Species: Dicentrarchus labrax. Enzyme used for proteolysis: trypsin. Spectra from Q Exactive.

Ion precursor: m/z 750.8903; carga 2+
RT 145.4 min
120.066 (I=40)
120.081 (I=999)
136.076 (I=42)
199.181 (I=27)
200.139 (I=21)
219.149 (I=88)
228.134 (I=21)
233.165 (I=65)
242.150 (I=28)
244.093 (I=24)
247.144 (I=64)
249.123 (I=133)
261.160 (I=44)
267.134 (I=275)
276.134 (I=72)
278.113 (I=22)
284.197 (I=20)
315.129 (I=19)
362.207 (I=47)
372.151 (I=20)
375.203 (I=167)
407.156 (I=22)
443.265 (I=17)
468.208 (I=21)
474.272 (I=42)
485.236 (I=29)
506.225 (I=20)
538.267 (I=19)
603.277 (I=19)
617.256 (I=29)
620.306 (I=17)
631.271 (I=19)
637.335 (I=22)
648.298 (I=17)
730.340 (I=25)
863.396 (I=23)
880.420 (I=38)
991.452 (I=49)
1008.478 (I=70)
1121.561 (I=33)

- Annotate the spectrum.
  y1 +T (120.066), y2 +F (267.134), b2 +VF (247.144), b3 +Q (375.203), b4 +V (474.272), b5 +Y (637.335), b7 +NE (880.420), b9 +AG (1008.478), b10 +L (1121.561), y2-H2O (249.123), y3-H2O (362.207), b5-NH3 (620.306), b7-NH3 (863.396), b9-NH3 (991.452), a2 (219.149), internal QV-CO (200.139), internal QV (228.134), internal IF-CO (233.165), internal AGL (242.150), internal NE (244.093), internal IF (261.160), internal FQ (276.134), internal YN (278.113), internal GLI (284.197), internal NEA (315.129), internal NEAG (372.151), internal YNE (407.156), internal VYNE (506.225), internal FQVY (538.267), immonium F (120.081), immonium Y (136.076)

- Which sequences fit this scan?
  VFQVYNEAGLIFT - very high

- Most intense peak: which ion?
  The m/z 120.081 peak is immonium F, meaning the immonium ion of phenylalanine.

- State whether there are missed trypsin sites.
  Count: 0.

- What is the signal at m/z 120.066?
  m/z 120.066 is y1: the last residue (T), charge 1+.

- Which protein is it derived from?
  Glutamate dehydrogenase 1, mitochondrial (LOC127361278, A0A8P4K0K0), residues 548 to 560.